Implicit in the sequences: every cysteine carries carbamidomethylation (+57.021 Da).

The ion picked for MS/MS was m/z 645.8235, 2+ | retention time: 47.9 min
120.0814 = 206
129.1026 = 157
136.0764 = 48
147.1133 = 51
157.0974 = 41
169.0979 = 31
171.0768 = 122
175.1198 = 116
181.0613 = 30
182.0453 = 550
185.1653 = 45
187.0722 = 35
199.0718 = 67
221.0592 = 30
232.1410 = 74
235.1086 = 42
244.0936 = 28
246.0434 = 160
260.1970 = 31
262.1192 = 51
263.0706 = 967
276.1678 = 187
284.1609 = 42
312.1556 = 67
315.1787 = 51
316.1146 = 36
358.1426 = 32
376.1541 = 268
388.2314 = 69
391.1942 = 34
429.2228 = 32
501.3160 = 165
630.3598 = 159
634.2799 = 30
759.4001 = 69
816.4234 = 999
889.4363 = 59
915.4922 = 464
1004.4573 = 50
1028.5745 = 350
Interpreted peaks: 129.1026 -> internal-VG-CO | 157.0974 -> internal-VG | 175.1198 -> y1 | 187.0722 -> internal-GE | 199.0718 -> b2-CH4SO | 232.1410 -> y2 | 263.0706 -> b2 | 312.1556 -> b3-CH4SO | 316.1146 -> internal-GEE | 358.1426 -> b3-H2O | 376.1541 -> b3 | 388.2314 -> y4 | 501.3160 -> y5 | 630.3598 -> y6 | 759.4001 -> y7 | 816.4234 -> y8 | 915.4922 -> y9 | 1028.5745 -> y10
Match: DM[+15.9949]LVGEELGVGR
Probability correct: 99%
Other candidates: -
Calculated mass: 1289.6286 Da; Mass error: +3.0 ppm; Intensity explained: 68%; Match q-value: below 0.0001; Protein: Phosphopentomutase (deoB, A0AAE6M909); Residues: 178-189; Residues the ladder does not order: D1-M2, G9-V10

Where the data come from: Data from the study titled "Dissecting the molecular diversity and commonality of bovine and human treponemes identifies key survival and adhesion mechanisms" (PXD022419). The peptides result from digestion with trypsin. The instrument in this experiment was Q Exactive.